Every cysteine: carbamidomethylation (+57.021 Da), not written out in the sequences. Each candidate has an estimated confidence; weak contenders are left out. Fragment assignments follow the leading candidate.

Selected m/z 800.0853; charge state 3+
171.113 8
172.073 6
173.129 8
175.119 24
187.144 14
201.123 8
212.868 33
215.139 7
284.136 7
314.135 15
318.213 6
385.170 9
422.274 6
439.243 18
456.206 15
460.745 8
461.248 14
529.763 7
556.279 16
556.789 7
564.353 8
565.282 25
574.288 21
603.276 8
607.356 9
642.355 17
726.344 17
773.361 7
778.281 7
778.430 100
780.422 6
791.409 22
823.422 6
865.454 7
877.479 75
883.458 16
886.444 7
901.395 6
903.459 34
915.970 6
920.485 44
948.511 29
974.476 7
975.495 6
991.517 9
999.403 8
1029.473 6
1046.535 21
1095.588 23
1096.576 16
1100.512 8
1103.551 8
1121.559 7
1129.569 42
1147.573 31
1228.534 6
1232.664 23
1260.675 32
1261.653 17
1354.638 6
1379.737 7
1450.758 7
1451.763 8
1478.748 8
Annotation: y2+ +K(carb)K at 318.213 | y5+ +AAF at 607.356 | y7+ +TD at 823.422 | y8+ +P at 920.485 | y8++ at 460.745 | y9+ +A at 991.517 | b6+ at 642.355 | b9+ +PGS at 883.458 | b10+ +Y at 1046.535 | b11+ +T at 1147.573 | b11++ at 574.288 | b12+ +L at 1260.675 | b14+ +FA at 1478.748 | y8-NH3+ at 903.459 | y9-NH3+ at 974.476 | y10-NH3+ at 1121.559 | b8-H2O+ at 778.430 | b9-H2O+ at 865.454 | b11-H2O+ at 1129.569 | b11-H2O++ at 565.282 | a12+ at 1232.664 | a14+ at 1450.758 | int(TL-CO) at 187.144 | int(TL) at 215.139 | int(PTD) at 314.135 | int(APTD) at 385.170 | int(PTDAA) at 456.206 | int(AAFK(carb)) at 461.248 | int(PTDAAF) at 603.276 | a14+ isotope at 1451.763
Proposed sequence: AATLREPGSYTLFAPTDAAFK(carb)K [35%]
Precursor neutral mass: 2397.234 Da

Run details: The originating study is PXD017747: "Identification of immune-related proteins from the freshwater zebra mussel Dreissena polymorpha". This sample is of Dreissena polymorpha origin. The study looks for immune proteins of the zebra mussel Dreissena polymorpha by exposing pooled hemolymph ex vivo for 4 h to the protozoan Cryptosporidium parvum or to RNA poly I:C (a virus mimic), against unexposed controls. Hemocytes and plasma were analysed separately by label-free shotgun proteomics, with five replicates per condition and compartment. The peptides result from digestion with trypsin. The spectra were recorded on Q Exactive HF.